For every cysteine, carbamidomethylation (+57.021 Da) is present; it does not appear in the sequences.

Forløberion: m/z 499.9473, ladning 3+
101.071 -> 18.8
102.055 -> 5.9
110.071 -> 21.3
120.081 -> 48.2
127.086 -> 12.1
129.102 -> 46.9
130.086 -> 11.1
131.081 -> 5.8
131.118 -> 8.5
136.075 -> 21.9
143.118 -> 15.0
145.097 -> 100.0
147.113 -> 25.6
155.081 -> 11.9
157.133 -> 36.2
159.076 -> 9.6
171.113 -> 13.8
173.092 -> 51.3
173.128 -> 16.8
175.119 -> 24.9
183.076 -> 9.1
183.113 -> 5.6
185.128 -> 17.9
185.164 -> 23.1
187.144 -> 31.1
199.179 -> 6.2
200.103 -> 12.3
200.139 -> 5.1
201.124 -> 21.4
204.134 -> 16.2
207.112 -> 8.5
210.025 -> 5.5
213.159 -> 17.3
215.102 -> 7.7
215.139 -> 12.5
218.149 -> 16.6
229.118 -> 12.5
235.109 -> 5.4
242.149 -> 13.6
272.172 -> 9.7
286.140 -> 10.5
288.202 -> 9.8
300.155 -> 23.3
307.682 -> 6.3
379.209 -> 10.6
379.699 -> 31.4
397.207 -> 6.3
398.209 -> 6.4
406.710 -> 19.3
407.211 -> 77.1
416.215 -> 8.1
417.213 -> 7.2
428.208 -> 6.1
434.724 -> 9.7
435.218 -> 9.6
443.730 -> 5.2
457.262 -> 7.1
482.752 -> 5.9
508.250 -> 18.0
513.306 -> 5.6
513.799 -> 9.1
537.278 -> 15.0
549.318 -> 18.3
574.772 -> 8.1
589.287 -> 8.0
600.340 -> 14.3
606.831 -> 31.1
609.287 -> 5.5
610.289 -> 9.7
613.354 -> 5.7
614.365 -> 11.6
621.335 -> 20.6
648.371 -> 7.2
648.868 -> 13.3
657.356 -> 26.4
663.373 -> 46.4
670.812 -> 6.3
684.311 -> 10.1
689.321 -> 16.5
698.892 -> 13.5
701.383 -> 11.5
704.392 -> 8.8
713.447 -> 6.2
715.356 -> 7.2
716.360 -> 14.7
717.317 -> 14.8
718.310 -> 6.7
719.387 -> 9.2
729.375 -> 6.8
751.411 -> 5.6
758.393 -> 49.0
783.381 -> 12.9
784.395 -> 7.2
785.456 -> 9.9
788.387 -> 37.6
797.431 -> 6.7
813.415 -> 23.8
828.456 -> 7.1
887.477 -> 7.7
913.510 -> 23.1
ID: TALDALGAKPDQVAK (99%)
Modifications: none
Monoisotopic mass: 1496.8199 Da
Error: +0.1 ppm
Intensity explained: 33%
Order not fixed by the main ion series: G7-A8, P10-V13
Labelled peaks: {"101.071": "imm Q", "129.102": "y1-H2O", "130.086": "y1-NH3", "145.097": "a2", "147.113": "y1", "155.081": "b2-H2O", "173.092": "b2", "200.139": "y2-H2O", "201.124": "y2-NH3", "218.149": "y2", "242.149": "int. ALG", "300.155": "int. ALD", "457.262": "y9²⁺", "513.799": "y10²⁺", "549.318": "y11²⁺", "606.831": "y12²⁺", "657.356": "y6", "663.373": "y13²⁺", "698.892": "y14²⁺", "785.456": "y7", "913.510": "y9"}

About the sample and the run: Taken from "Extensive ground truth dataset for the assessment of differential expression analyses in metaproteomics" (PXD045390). Digestion of the proteins employed trypsin. The spectra come from Orbitrap Exploris 480, and fragmentation was by HCD.